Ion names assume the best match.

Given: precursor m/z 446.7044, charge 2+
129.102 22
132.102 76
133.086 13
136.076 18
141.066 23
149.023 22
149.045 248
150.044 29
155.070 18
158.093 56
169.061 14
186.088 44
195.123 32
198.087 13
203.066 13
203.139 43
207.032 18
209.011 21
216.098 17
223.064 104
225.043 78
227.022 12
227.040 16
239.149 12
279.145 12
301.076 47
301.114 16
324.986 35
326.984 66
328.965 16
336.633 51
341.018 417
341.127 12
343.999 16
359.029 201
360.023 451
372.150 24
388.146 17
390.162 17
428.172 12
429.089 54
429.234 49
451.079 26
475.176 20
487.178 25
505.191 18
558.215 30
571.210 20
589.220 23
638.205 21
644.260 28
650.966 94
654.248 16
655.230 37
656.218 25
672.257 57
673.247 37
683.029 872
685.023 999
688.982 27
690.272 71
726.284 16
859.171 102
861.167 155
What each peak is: [(132.10, "y1 +L"), (203.14, "y2 +A"), (186.09, "b2 +NA"), (301.11, "b3 +D"), (388.15, "b4 +S"), (475.18, "b5 +S"), (589.22, "b6 +N"), (690.27, "b7 +T"), (169.06, "b2-NH3"), (571.21, "b6-H2O"), (672.26, "b7-H2O"), (673.25, "b7-NH3"), (158.09, "a2")]
Top hit: NADSSNTAL - 0.90
Modified residues: none; Share of listed intensity explained: 9%; Protein: UDP-N-acetylglucosamine--peptide N-acetylglucosaminyltransferase 110 kDa subunit (OGT, O15294); Location: 764-772; Species: Homo sapiens

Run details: Sample organism: Homo sapiens. Conditions of this sample: material: primary tumor tissue (rectum); clinical group: rectum adenocarcinoma; extract: HLA class I peptides (W6/32 immunoprecipitation). Data were acquired on peptides that had not been treated with a protease. Mass spectrometer used: Orbitrap Ascend.